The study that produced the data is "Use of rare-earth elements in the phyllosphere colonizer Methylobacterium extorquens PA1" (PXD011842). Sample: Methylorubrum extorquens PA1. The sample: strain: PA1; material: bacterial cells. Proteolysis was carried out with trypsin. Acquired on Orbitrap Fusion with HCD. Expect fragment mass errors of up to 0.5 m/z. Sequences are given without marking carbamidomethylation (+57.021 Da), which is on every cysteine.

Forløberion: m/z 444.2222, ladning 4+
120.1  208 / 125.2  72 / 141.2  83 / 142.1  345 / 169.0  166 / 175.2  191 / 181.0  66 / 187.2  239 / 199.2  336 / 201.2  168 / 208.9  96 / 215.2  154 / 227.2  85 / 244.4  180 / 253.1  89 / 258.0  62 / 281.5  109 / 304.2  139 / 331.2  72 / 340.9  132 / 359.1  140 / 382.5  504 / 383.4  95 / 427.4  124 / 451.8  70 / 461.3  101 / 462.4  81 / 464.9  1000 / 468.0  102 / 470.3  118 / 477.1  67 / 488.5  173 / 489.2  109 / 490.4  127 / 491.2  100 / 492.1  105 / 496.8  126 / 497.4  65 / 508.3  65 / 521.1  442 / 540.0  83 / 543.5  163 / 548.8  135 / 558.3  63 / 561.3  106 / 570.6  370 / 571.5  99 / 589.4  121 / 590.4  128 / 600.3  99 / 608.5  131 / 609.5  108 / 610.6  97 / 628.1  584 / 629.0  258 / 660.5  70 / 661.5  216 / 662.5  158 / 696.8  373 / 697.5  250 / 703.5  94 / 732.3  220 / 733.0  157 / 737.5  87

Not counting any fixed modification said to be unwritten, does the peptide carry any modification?
No.

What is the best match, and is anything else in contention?
#1 ITPAHDFNDFEVGRR (99%)

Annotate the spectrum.
y1+	175.2
y2+	331.2
y8++	496.8
y9++	570.6
y10++	628.1
y11++	696.8
y11+++	464.9
y13+++	521.1
b2+	215.2
y4-NH3+	470.3
a2+	187.2
immonium F	120.1

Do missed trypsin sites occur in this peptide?
The chain stayed uncut after R14, which makes 1.